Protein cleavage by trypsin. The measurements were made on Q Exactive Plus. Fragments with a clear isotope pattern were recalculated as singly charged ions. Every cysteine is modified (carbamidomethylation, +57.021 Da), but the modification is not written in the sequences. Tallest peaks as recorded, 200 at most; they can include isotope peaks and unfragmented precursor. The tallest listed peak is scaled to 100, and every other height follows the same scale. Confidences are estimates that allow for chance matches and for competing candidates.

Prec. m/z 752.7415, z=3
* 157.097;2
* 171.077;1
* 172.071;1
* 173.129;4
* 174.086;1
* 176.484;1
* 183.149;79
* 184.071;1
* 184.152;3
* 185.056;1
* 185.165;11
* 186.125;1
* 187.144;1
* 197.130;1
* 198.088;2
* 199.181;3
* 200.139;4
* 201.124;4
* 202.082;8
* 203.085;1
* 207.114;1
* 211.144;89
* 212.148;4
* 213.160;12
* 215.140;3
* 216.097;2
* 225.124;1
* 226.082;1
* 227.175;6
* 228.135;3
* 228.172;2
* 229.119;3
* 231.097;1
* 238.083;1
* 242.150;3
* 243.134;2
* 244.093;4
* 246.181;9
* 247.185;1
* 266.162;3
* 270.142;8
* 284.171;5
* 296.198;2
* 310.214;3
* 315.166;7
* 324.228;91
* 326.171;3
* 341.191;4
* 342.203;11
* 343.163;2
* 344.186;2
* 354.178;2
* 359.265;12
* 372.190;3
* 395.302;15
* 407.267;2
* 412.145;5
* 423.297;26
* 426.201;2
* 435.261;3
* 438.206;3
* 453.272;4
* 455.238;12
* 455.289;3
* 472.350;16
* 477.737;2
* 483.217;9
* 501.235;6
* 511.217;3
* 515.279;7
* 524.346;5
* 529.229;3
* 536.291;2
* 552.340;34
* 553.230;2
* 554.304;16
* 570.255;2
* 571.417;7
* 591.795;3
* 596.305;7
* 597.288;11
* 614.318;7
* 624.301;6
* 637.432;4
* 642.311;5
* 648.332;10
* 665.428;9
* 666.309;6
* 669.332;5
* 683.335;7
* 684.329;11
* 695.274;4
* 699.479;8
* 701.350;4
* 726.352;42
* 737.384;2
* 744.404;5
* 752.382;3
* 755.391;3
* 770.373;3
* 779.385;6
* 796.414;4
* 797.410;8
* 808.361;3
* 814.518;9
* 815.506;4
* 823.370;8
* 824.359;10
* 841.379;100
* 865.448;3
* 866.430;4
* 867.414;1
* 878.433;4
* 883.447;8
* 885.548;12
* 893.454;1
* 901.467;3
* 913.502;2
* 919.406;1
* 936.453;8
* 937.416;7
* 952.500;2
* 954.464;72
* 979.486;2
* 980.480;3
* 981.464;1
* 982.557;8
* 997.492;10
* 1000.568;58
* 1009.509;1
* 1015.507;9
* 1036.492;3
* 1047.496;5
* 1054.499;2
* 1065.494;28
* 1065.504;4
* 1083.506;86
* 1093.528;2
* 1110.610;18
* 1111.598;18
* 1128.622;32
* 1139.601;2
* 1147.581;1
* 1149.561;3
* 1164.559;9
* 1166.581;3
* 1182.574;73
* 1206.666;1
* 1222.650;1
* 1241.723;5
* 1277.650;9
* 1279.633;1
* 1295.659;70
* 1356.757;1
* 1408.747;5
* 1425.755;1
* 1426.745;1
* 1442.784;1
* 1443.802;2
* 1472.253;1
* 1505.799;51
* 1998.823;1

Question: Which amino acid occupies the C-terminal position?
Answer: Lysine, i.e. K.

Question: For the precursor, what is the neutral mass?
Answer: The m/z less the proton mass (1.00728), all multiplied by 3, is 2255.203 Da.

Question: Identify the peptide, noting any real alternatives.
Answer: VGNTELSISNLQS(fo)ADQVLLVK (prob. 90%)

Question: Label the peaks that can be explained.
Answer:
- 1000.568: y9
- 1128.622: y10
- 1111.598: y10-NH3
- 1110.610: y10-H2O
- 472.350: y4
- 885.548: y8
- 359.265: y3
- 597.288: b6-NH3
- 684.329: b7-NH3
- 997.492: b10-H2O
- 483.217: b5-H2O
- 246.181: y2
- 1015.507: b10
- 814.518: y7
- 982.557: y9-H2O
- 699.479: y6
- 883.447: b9-H2O
- 797.410: b8-NH3
- 315.166: ISN internal
- 683.335: b7-H2O
- 571.417: y5
- 596.305: b6-H2O
- 614.318: b6
- 501.235: b5
- 1241.723: y11
- 796.414: b8-H2O
- 701.350: b7
- 372.190: b4
- 901.467: b9
- 354.178: b4-H2O
- 343.163: DQV internal
- 228.172: y2-H2O
- 157.097: b2
- 1442.784: y13
- 1425.755: y13-NH3
- 247.185: y2 isotope